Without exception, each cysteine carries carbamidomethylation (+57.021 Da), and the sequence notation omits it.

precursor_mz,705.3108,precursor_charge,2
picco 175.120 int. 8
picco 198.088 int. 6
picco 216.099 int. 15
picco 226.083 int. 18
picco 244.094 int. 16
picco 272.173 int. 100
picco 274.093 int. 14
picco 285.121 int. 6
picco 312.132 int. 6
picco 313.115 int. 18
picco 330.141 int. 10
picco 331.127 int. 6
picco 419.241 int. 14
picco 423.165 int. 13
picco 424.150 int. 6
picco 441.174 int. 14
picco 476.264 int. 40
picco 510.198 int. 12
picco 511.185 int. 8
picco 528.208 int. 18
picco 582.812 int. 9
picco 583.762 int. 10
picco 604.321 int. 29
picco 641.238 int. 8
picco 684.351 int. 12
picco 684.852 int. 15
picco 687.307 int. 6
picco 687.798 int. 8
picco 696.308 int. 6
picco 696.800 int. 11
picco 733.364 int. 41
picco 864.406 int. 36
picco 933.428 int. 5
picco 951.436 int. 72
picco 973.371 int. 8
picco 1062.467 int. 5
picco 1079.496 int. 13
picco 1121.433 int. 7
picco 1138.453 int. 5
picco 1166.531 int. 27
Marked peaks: 175.120 is y1, 272.173 is y2, 419.241 is y3, 476.264 is y4, 604.321 is y5, 733.364 is y6, 864.406 is y7, 951.436 is y8, 1079.496 is y9, 1166.531 is y10, 244.094 is b2, 331.127 is b3, 1138.453 is b10, 933.428 is y8-H2O, 1062.467 is y9-NH3, 226.083 is b2-H2O, 313.115 is b3-H2O, 441.174 is b4-H2O, 528.208 is b5-H2O, 973.371 is b9-H2O, 1121.433 is b10-NH3, 216.099 is a2, 696.308 is prec-H2O++, 696.800 is prec-NH3++, 312.132 is internal NSQ-H2O, 330.141 is internal NSQ
Peptide: ENSQSMEQGFPR - firm, 99%
Modifications: none; Formula: C57H88N18O22S; Precursor mass error: +2.1 ppm; Source protein: Stromelysin-2 (MMP10, P09238); Organism: Homo sapiens; Measured neutral mass: 1408.607 Da; Stretches of unproven order: E1-N2

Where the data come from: Species of origin: Homo sapiens. Spectra were acquired by HCD fragmentation.